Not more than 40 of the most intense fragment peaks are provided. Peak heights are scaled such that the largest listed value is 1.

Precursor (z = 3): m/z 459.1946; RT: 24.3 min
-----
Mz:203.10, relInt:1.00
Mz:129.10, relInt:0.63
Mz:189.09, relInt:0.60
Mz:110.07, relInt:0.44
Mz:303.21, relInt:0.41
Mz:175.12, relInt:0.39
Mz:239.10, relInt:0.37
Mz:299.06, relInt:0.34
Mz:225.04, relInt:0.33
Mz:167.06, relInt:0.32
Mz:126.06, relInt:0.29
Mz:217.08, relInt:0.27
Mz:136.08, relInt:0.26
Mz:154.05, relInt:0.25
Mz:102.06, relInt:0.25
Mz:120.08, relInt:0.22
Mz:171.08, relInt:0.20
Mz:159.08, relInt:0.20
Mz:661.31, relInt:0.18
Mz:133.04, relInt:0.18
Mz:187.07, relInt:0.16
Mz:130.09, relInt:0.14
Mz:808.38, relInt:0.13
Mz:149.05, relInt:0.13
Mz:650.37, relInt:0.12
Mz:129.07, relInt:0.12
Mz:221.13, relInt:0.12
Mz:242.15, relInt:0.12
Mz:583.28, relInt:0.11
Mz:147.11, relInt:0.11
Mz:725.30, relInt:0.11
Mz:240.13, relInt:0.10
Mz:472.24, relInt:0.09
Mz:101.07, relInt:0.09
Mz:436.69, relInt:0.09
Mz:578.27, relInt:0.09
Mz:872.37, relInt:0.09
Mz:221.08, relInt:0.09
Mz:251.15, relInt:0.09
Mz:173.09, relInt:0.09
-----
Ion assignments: 175.12 = y1 +R, 303.21 = y2 +K, 578.27 = y4 +C(+57.02)D, 725.30 = y5 +M(+15.99), 872.37 = y6 +F, 436.69 = y6²⁺, 217.08 = b2 +SE, 661.31 = y5-CH4SO, 808.38 = y6-CH4SO, 189.09 = a2, 102.06 = Imm-E, 120.08 = Imm-F, 133.04 = Imm-C(cam)
Call: SEDATFM(+15.99)C(+57.02)DKR, high, 99%
Mods: oxidation on M7 and carbamidomethylation on C8; Elemental formula: C54H86N16O22S2; Precursor mass error: +5.5 ppm; Matched intensity: 32%; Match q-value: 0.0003; Protein match: Transcriptional repressor NF-X1 (NFX1, Q12986); Protein's organism: Homo sapiens

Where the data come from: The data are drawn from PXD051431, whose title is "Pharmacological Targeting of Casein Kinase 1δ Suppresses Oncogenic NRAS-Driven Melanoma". Source organism: Homo sapiens. Experimental condition: strain: SK-MEL-103; material: cells; treatment: bait: empty vector (FLAG-S); extract: tandem affinity purification (anti-FLAG then S-protein). Proteolytic enzyme: trypsin. The peptide ions were fragmented by HCD; the mass spectrometer was Q Exactive.